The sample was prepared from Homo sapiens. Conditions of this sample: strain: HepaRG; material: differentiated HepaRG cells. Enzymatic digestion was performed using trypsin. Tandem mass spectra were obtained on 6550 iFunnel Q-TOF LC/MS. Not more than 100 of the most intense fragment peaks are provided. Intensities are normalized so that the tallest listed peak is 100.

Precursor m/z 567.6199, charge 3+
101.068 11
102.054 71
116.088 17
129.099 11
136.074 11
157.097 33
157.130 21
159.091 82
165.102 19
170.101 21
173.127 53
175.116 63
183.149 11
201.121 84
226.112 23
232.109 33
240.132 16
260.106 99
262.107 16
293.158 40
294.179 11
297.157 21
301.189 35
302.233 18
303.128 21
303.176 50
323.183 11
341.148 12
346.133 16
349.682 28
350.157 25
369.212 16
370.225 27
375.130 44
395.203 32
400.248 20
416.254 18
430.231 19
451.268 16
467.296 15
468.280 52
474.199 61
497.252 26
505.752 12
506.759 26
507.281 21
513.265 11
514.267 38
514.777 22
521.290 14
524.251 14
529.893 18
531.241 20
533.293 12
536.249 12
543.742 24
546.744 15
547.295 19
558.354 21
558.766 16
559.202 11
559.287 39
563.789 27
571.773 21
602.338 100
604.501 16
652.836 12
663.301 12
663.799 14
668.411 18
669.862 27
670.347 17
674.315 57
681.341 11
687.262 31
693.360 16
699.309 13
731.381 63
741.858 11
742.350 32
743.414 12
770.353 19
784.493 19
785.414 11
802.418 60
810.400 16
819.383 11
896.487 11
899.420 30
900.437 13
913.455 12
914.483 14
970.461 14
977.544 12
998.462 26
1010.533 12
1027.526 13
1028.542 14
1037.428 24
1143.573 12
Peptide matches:
* SIVC(cam)VDPQAEWIQR | 99%
Modified residues: carbamidomethylation on C4
Intensity explained: 42%
Cleavages seen: 9 of 13
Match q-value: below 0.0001
Stretches of unproven order: S1-I2, V3-V5, P7-Q8
Fragment assignments:
ion	m/z
imm. E	102.054
imm. W	159.091
a2	173.127
y1	175.116
b2	201.121
y4-NH3 2+	293.158
y2	303.176
internal-C(cam)VD	375.130
y3	416.254
internal-VC(cam)VD	474.199
y8-NH3 2+	505.752
y8 2+	514.267
b5	559.287
y9 2+	571.773
y4	602.338
b6	674.315
y5	731.381
y12-H2O 2+	741.858
y12-NH3 2+	742.350
y6	802.418
b8	899.420
y7-NH3	913.455
b9	970.461
y8	1027.526